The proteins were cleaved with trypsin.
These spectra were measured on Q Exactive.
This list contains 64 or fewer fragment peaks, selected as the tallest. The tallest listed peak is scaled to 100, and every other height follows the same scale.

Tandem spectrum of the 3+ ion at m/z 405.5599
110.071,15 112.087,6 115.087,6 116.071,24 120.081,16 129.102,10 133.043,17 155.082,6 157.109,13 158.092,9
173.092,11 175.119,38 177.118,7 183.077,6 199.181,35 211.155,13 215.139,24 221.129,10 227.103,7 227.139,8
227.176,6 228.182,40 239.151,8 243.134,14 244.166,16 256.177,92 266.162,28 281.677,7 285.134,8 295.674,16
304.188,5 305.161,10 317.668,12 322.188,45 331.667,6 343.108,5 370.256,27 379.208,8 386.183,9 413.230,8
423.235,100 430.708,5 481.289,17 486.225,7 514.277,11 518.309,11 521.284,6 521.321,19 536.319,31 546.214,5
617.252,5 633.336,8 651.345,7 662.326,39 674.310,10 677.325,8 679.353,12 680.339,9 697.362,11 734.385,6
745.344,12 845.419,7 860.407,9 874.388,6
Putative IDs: {"RVPQT(-18.01)DLTFR": "favoured", "RVPQTD(-18.01)LTFR": "outside chance"}
Same sequence; the site is what is uncertain.
Neutral mass: 1213.658 Da
Annotation for the leading candidate: 112.09 [immonium R-NH3], 120.08 [b2-NH3++], 157.11 [y1-H2O], 158.09 [y1-NH3], 175.12 [y1], 177.12 [b3++], 215.14 [LT internal], 228.18 [a2], 239.15 [b2-NH3], 256.18 [b2], 305.16 [y2-NH3], 322.19 [y2], 331.67 [b6-NH3++], 423.24 [y3], 481.29 [b4], 518.31 [y4-H2O], 536.32 [y4], 633.34 [y5-H2O], 651.35 [y5], 662.33 [b6-NH3], 679.35 [b6], 734.39 [y6], 845.42 [y7-NH3]